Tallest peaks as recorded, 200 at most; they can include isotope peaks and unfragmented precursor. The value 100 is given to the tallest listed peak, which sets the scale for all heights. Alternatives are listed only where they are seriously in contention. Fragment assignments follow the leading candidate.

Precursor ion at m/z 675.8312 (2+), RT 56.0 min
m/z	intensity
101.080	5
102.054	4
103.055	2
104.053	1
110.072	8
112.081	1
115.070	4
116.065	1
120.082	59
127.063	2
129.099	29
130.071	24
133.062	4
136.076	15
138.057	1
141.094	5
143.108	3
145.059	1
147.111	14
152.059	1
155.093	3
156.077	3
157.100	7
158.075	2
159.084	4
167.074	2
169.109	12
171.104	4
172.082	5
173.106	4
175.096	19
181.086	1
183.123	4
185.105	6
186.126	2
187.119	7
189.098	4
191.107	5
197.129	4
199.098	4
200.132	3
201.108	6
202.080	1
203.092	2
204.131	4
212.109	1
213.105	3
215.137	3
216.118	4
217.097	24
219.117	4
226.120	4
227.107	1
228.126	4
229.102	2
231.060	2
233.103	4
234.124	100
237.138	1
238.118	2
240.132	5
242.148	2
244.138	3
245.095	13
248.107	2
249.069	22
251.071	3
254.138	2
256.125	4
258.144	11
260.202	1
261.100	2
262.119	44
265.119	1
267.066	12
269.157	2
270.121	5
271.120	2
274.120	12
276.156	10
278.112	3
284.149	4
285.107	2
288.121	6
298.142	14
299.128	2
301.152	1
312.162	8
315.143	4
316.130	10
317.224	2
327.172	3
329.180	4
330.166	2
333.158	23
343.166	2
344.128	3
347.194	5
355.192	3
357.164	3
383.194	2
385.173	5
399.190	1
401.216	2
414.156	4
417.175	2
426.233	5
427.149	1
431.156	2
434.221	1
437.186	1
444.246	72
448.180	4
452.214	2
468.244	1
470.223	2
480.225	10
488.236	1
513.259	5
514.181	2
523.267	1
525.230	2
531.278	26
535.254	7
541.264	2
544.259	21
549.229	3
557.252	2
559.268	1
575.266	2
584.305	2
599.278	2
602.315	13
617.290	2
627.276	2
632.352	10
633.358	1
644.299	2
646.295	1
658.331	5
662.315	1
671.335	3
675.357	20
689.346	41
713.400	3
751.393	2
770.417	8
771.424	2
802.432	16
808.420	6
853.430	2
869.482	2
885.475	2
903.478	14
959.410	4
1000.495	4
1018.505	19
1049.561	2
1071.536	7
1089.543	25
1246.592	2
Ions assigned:
147.111 y1 +K
276.156 y2 +E
347.194 y3 +A
444.246 y4 +P
531.278 y5 +S
602.315 y6 +A
689.346 y7 +S
802.432 y8 +L
903.478 y9 +T
1018.505 y10 +D
1089.543 y11 +A
262.119 b2 +NF
333.158 b3 +A
448.180 b4 +D
549.229 b5 +T
662.315 b6 +L
258.144 y2-H2O
329.180 y3-H2O
330.166 y3-NH3
426.233 y4-H2O
584.305 y6-H2O
671.335 y7-H2O
885.475 y9-H2O
1000.495 y10-H2O
1071.536 y11-H2O
245.095 b2-NH3
315.143 b3-H2O
316.130 b3-NH3
431.156 b4-NH3
644.299 b6-H2O
234.124 a2
197.129 internal-TL-H2O
215.137 internal-TL
288.121 internal-ADT
298.142 internal-PAE
385.173 internal-SPAE
102.054 imm(E)
120.082 imm(F)
Possible identities:
1. NFADTLSASPAEK (prob. 99%)
PTMs: none | Chemical formula: C58H91N15O22 | Calculated monoisotopic mass: 1349.6463 Da | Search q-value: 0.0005 | Stretches of unproven order: N1-F2

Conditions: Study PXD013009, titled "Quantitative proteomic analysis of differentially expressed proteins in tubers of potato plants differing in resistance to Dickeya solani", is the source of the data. In terms of species, the sample is from Solanum tuberosum. The study compares tuber proteomes of potato cultivars and diploid Solanum hybrid clones that are highly resistant or susceptible to the soft-rot bacterium Dickeya solani. Tubers were wounded and inoculated with bacteria, mock-inoculated with water, or left intact, and sampled 8 hours later for label-free proteomics. Enzyme: trypsin. The data come from Q Exactive.